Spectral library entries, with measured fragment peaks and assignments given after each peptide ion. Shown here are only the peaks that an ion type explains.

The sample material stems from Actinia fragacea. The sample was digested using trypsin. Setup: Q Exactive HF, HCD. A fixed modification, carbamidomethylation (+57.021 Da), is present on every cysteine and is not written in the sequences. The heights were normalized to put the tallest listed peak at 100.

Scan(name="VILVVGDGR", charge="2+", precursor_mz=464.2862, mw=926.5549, mz_values=[112.09, 158.09, 175.12, 185.17, 199.18, 213.16, 227.18, 232.14, 326.24, 387.16, 404.19, 425.31, 486.23, 503.26, 602.33, 715.41, 828.50], intensity_values=[4, 6, 26, 100, 5, 74, 5, 49, 23, 4, 21, 3, 3, 63, 49, 92, 3], ann=["Imm-R-NH3", "y1-NH3", "y1", "a2", "internal-IL-CO", "b2", "internal-IL", "y2", "b3", "y4-NH3", "y4", "b4", "y5-NH3", "y5", "y6", "y7", "y8"])
Confidence: confident